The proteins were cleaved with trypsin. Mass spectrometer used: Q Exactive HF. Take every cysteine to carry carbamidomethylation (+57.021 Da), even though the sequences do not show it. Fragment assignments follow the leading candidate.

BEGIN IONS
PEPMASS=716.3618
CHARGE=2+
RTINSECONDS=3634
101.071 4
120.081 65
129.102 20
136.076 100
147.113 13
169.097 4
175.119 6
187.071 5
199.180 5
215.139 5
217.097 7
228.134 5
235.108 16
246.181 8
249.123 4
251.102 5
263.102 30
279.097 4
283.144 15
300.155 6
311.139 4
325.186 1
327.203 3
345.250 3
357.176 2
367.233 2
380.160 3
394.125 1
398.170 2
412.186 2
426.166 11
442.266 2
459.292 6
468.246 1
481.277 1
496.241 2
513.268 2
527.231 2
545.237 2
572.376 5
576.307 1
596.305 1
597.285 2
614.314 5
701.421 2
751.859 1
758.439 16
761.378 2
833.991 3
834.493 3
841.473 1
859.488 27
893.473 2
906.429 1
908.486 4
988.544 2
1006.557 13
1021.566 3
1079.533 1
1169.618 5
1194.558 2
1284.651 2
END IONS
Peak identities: 147.113 [y1 +K], 246.181 [y2 +V], 345.250 [y3 +V], 459.292 [y4 +N], 572.376 [y5 +L], 701.421 [y6 +E], 758.439 [y7 +G], 859.488 [y8 +T], 1006.557 [y9 +F], 1169.618 [y10 +Y], 1284.651 [y11 +D], 263.102 [b2 +FD], 426.166 [b3 +Y], 129.102 [y1-H2O], 442.266 [y4-NH3], 841.473 [y8-H2O], 988.544 [y9-H2O], 576.307 [y10-H2O++], 235.108 [a2], 398.170 [a3], 187.071 [GE internal], 228.134 [LN internal], 249.123 [FT internal], 251.102 [DY-CO internal], 279.097 [DY internal], 283.144 [YF-CO internal], 300.155 [GEL internal], 311.139 [YF internal], 327.203 [LNV internal], 357.176 [ELN internal], 412.186 [YFT internal], 120.081 [F immonium], 136.076 [Y immonium]
Assignment: FDYFTGELNVVK (0.99)
PTMs: none | Chemical formula: C68H98N14O20 | Monoisotopic mass: 1430.7082 Da | Precursor mass error: +0.6 ppm | Intensity explained: 84% | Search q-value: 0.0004 | Residues the ladder does not order: none